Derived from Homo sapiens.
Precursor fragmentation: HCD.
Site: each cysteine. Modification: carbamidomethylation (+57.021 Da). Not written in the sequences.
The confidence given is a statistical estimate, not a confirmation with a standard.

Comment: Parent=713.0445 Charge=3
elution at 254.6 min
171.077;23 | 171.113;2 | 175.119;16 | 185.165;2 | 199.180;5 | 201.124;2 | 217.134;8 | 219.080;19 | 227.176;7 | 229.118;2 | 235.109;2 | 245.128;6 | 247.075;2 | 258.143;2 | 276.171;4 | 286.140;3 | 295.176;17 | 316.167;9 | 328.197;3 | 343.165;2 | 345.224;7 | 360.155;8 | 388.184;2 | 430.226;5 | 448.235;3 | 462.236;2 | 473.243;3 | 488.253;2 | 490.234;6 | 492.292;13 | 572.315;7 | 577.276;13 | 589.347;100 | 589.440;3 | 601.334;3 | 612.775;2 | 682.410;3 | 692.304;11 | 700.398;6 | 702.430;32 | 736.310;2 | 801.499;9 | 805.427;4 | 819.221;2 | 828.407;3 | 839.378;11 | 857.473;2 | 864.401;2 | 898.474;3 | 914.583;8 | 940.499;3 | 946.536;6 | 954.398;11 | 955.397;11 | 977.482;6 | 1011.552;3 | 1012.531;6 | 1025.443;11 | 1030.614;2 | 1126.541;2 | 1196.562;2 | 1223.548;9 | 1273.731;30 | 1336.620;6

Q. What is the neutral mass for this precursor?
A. It is 2136.112 Da, since (m/z − 1.00728) × 3 gives that value.

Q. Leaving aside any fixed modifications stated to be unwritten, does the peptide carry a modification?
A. Yes, it bears deamidation on N3.

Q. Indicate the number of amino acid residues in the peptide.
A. The peptide is 19 residues long.

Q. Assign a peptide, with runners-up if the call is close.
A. DMN[Deamidated]GLGFKPFDLVIPFAVR
Chance of being right: 0.99
Close rivals: nothing close

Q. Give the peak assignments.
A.
| m/z | ion |
|---|---|
| 589.35 | y(5) |
| 702.43 | y(6) |
| 1273.73 | y(11) |
| 219.08 | a(2) |
| 295.18 | y(5)++ |
| 175.12 | y(1) |
| 492.29 | y(4) |
| 801.50 | y(7) |
| 316.17 | int. PFA |
| 1223.55 | b(11) |
| 217.13 | int. PF-CO |
| 914.58 | y(8) |
| 360.16 | int. PFD |
| 572.32 | y(5)-NH3 |
| 345.22 | y(3) |
| 1336.62 | b(12) |
| 245.13 | int. PF |
| 276.17 | int. FK |
| 473.24 | int. PFDL |
| 328.20 | y(3)-NH3 |
| 1011.55 | y(18)++ |
| 286.14 | int. N[Deamidated]GL |
| 247.08 | b(2) |
| 229.12 | int. DL |
| 864.40 | b(8) |
| 488.25 | int. KPFD |
| 171.11 | int. GL |
| 201.12 | int. DL-CO |

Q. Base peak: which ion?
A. m/z 589.347 corresponds to y(5), i.e. the last 5 residues (PFAVR), charge 1+.

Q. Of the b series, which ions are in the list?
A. b2, b8, b11 and b12.

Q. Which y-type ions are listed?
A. y1, y3, y4, y5, y6, y7, y8, y11 and y18.

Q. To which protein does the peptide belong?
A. Filamin-B (FLNB, O75369), residues 1738 to 1756.